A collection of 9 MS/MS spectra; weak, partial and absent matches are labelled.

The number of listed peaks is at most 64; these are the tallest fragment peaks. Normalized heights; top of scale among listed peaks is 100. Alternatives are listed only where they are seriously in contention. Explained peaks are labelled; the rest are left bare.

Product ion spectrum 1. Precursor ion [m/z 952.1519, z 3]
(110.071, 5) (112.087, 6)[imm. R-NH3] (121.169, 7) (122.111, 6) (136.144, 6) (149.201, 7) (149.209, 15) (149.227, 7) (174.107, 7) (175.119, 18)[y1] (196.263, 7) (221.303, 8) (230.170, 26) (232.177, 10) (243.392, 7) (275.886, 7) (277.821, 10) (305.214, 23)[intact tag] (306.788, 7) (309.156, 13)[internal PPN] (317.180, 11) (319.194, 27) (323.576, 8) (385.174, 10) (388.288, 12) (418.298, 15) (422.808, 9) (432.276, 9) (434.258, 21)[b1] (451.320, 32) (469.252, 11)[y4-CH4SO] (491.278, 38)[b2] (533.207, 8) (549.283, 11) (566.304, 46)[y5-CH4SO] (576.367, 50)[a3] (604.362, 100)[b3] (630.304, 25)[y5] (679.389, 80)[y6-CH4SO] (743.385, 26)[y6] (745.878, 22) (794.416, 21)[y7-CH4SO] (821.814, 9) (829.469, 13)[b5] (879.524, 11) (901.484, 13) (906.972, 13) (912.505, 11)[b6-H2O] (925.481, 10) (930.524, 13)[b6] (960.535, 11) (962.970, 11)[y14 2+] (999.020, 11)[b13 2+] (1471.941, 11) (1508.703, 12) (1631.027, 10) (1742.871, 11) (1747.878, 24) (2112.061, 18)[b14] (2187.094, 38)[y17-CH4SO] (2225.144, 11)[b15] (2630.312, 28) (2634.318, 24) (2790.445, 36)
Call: [+304.2071]-EGLPQTIAADC[+45.9877]K[+304.2071]DDLPPNM[+15.9949]R (90%)
Species: Mus musculus
Measured neutral mass: 2853.434 Da

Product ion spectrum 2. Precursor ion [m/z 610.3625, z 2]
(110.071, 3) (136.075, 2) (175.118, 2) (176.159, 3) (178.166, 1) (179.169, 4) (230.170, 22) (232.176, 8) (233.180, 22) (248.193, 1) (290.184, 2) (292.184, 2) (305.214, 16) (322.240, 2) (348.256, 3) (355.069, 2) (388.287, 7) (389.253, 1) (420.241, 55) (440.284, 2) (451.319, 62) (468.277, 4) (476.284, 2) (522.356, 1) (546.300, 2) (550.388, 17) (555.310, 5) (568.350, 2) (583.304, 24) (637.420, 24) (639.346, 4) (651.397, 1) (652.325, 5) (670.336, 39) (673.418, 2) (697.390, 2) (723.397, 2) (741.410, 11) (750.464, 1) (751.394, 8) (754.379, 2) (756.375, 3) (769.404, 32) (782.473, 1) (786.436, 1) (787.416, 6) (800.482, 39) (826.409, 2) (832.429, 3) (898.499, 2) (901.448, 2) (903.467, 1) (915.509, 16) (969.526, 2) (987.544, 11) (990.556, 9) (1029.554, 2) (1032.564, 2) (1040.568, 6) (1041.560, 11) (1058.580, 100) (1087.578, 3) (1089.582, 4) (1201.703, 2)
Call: no peptide assigned
Measured neutral mass: 1218.710 Da

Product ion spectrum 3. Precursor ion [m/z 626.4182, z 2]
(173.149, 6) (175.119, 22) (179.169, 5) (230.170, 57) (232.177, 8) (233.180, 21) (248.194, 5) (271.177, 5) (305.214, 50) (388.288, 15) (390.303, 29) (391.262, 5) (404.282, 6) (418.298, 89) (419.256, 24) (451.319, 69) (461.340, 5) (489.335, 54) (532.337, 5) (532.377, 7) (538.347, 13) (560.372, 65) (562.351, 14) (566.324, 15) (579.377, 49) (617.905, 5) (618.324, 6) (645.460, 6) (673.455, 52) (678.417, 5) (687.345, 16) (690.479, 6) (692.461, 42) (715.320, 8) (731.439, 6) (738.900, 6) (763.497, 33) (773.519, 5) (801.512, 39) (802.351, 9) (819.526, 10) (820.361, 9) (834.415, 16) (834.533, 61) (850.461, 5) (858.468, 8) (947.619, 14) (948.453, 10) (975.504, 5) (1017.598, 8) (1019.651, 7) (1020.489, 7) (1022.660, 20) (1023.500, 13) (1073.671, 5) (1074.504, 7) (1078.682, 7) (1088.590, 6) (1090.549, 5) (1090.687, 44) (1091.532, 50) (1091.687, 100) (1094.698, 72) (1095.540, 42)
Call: unknown
Measured neutral mass: 1250.822 Da

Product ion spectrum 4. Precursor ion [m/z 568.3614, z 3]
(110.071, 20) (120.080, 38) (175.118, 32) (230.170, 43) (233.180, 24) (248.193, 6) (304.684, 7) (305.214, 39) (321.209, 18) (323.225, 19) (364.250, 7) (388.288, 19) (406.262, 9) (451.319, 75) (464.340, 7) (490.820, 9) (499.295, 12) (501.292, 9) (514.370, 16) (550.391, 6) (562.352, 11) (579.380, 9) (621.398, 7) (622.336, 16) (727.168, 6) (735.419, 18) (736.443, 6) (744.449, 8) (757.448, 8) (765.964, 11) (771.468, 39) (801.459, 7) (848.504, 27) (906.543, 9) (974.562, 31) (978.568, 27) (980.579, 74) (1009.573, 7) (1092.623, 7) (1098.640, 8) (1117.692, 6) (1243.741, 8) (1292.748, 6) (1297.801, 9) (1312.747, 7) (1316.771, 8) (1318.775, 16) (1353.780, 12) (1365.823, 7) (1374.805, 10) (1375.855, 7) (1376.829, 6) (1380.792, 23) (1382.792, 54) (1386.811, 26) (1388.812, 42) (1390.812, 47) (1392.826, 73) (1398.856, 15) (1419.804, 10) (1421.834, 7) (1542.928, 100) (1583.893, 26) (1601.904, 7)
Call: not identified
Measured neutral mass: 1702.062 Da

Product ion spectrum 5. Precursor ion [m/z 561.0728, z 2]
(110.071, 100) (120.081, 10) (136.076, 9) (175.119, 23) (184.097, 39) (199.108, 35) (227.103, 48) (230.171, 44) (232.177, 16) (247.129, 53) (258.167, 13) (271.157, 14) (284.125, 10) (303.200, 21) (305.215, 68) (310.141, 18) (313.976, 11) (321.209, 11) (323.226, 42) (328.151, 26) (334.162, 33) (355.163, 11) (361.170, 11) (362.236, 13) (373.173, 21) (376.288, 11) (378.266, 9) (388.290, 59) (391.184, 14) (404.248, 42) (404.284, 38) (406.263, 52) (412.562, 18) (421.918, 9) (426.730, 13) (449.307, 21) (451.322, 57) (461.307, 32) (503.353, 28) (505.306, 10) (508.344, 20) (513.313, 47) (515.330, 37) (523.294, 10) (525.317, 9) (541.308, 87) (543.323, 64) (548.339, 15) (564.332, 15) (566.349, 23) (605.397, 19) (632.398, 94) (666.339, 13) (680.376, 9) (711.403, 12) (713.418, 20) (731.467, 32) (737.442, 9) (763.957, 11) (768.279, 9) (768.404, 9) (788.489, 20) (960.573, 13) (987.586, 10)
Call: unidentified
Measured neutral mass: 1120.131 Da

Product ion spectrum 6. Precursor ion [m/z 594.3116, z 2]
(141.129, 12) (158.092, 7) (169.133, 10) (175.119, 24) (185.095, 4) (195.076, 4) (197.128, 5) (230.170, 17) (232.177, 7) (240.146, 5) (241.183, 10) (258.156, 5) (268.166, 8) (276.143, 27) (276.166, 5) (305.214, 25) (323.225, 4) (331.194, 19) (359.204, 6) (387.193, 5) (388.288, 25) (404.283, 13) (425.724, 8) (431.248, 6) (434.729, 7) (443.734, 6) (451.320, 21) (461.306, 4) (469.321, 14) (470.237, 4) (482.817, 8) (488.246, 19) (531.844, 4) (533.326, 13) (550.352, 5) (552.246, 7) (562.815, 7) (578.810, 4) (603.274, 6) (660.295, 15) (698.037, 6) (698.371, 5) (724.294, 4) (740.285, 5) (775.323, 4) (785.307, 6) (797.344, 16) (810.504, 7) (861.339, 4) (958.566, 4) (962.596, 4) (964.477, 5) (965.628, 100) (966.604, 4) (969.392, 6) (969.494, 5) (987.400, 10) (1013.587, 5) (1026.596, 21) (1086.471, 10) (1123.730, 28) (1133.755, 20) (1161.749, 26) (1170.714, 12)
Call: unassigned
Measured neutral mass: 1186.609 Da

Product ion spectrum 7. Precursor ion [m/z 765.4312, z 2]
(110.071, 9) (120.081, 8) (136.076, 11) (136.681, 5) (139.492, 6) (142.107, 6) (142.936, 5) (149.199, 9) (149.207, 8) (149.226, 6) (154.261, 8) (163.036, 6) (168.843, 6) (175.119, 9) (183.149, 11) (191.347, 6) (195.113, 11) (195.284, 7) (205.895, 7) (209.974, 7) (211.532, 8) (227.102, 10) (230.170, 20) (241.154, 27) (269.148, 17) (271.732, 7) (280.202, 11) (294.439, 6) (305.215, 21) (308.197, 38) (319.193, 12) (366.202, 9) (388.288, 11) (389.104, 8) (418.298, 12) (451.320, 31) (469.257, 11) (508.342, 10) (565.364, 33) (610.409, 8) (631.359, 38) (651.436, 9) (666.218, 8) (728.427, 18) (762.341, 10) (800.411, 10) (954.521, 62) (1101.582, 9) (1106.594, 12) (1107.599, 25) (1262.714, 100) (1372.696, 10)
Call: no peptide assigned
Measured neutral mass: 1528.848 Da

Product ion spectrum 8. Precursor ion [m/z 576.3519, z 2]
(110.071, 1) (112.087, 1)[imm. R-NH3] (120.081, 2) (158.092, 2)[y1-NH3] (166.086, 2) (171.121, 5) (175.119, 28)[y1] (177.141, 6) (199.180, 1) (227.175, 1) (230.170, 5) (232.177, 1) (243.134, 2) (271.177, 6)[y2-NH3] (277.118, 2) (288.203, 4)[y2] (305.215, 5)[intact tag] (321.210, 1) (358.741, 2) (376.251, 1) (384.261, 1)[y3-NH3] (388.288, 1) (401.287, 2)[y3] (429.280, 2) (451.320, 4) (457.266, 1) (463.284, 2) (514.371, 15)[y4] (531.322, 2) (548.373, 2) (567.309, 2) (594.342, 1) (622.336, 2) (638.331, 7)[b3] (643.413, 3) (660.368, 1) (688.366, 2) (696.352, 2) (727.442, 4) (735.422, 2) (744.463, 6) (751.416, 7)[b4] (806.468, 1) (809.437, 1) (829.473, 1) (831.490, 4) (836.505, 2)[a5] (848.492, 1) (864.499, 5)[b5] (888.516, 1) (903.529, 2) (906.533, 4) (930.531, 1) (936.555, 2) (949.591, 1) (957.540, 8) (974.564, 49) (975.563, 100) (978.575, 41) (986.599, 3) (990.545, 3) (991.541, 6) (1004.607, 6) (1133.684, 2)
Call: [+304.2071]-LC[+45.9877]ALLLR (60%); else none of these (40%)
Measured neutral mass: 1150.689 Da

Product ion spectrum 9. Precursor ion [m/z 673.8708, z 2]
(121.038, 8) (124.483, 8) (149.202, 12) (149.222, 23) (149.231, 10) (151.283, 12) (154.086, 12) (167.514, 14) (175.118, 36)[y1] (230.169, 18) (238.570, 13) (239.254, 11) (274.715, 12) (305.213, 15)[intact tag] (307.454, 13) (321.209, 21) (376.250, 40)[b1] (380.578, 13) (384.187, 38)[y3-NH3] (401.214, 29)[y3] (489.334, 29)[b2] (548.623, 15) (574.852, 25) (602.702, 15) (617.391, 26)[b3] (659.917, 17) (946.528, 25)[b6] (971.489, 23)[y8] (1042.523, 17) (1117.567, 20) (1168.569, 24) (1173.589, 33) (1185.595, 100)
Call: (tmtpro)-AIQSNQPER (65%); else none of these (35%)
Measured neutral mass: 1345.727 Da

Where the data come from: The sample was prepared from Mus musculus. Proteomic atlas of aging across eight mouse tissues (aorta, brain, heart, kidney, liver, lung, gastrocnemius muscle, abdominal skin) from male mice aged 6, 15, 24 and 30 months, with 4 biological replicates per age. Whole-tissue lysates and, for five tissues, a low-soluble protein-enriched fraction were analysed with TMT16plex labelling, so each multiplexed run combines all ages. For digestion, trypsin was used. Source instrument: Orbitrap Fusion Lumos.